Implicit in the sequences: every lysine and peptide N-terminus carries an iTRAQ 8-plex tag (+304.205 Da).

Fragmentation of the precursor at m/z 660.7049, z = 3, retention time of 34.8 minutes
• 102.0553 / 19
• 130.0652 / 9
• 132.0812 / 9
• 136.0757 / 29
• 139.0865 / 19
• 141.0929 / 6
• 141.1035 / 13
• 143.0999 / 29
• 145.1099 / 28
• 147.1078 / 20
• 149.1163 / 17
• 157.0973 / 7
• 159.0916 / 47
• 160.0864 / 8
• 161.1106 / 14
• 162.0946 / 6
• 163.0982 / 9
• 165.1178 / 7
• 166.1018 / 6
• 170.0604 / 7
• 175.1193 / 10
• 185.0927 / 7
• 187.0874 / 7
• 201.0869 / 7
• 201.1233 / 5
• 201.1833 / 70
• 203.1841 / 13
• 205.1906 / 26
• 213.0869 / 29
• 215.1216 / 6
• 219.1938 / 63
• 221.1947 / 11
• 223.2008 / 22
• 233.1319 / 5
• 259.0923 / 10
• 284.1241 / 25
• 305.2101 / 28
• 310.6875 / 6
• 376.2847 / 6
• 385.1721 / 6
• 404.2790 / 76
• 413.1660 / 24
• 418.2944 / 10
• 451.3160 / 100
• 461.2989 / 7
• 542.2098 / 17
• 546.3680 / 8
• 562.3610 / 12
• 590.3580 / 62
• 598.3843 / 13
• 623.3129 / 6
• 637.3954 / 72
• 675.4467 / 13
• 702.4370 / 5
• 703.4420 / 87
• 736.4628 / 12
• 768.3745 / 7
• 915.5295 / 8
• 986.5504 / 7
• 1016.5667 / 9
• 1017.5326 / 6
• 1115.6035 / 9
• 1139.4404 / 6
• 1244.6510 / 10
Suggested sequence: VWIPDAEEVWK
ID confidence: likely
Runners-up: VWLPDAEEVWK - unlikely
Mass alone cannot separate the I and L versions.
Precursor neutral mass: 1979.093 Da
Annotated peaks under the best match: 451.3160 (y1), 703.4420 (b3), 404.2790 (b1), 637.3954 (y2), 590.3580 (b2), 159.0916 (immonium W), 213.0869 (internal-PD), 305.2101 (tag ion), 284.1241 (internal-PDA), 413.1660 (internal-PDAE), 102.0553 (immonium E), 542.2098 (internal-PDAEE), 675.4467 (a3), 736.4628 (y3), 562.3610 (a2), 1244.6510 (b8), 259.0923 (internal-EE), 1115.6035 (b7), 915.5295 (b5), 986.5504 (b6), 201.0869 (internal-AE), 185.0927 (internal-PD-28), 310.6875 (y2-17^2), 376.2847 (a1)

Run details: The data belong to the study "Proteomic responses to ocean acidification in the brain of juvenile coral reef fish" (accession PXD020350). The biological material was derived from Acanthochromis polyacanthus. Sample details: material: whole brain; time: juvenile, 5 weeks old; extract: protein, tryptic peptides, SCX fractionated; mixed channels: control and elevated CO2 (short-term, long-term, inter-generational) for sensitive and tolerant parental phenotypes. Peptides were produced with trypsin as the protease. The experiment used Q Exactive HF as its mass spectrometer.